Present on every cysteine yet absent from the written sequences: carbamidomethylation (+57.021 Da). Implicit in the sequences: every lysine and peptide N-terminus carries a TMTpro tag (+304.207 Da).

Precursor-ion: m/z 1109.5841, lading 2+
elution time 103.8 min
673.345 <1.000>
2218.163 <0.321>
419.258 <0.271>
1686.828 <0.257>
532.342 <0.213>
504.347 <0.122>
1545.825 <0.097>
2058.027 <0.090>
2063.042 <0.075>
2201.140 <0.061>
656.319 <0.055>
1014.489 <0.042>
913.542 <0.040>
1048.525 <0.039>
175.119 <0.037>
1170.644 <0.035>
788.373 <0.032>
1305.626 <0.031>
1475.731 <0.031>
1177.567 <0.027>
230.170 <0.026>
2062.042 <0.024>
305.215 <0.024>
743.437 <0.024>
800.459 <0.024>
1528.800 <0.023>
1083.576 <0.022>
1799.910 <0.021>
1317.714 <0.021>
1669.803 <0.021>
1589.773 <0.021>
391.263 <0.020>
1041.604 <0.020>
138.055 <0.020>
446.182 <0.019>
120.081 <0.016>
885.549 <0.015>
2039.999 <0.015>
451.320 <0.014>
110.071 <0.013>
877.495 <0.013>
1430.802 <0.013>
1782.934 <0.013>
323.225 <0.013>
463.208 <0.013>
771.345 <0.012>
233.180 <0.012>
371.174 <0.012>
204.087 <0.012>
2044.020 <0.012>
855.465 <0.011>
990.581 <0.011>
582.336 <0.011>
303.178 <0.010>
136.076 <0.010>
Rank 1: NIPNGLQEFLDPLCQR
How sure: 0.99
Molecular formula: C91[13C]7H157N25[15N]2O29S | Backbone bonds with an ion: 14 of 15 | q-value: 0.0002 | Measured neutral mass: 2217.154 Da
Marked peaks:
673.345 <1.000> y5
2218.163 <0.321> prec
419.258 <0.271> b1
1686.828 <0.257> y14
532.342 <0.213> b2
504.347 <0.122> a2
1545.825 <0.097> b11
2058.027 <0.090> ?
2063.042 <0.075> ?
2201.140 <0.061> ?
656.319 <0.055> y5-NH3
1014.489 <0.042> ?
913.542 <0.040> b6
1048.525 <0.039> y8
175.119 <0.037> y1
1170.644 <0.035> b8
788.373 <0.032> y6
1305.626 <0.031> y10
1475.731 <0.031> y12
1177.567 <0.027> y9
230.170 <0.026> ?
2062.042 <0.024> ?
305.215 <0.024> whole tag
743.437 <0.024> b4
800.459 <0.024> b5
1528.800 <0.023> b11-NH3
1083.576 <0.022> ?
1799.910 <0.021> y15
1317.714 <0.021> b9
1669.803 <0.021> y14-NH3
1589.773 <0.021> y13
391.263 <0.020> a1
1041.604 <0.020> b7
138.055 <0.020> ?
446.182 <0.019> y3-NH3
120.081 <0.016> immonium F
885.549 <0.015> a6
2039.999 <0.015> ?
451.320 <0.014> ?
110.071 <0.013> ?
877.495 <0.013> ?
1430.802 <0.013> b10
1782.934 <0.013> ?
323.225 <0.013> ?
463.208 <0.013> y3
771.345 <0.012> y6-NH3
233.180 <0.012> ?
371.174 <0.012> internal PLC
204.087 <0.012> ?
2044.020 <0.012> ?
855.465 <0.011> ?
990.581 <0.011> ?
582.336 <0.011> ?
303.178 <0.010> y2
136.076 <0.010> ?

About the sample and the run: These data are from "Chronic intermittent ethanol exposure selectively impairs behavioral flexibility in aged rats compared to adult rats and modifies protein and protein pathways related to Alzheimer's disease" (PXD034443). The sample originates from Rattus norvegicus. Sample details: material: hippocampus; time: young adult (8 weeks old at start); tmt mix: ethanol gavage and water gavage rats; fraction: 8. Peptides were produced with trypsin as the protease. The instrument was Q Exactive HF.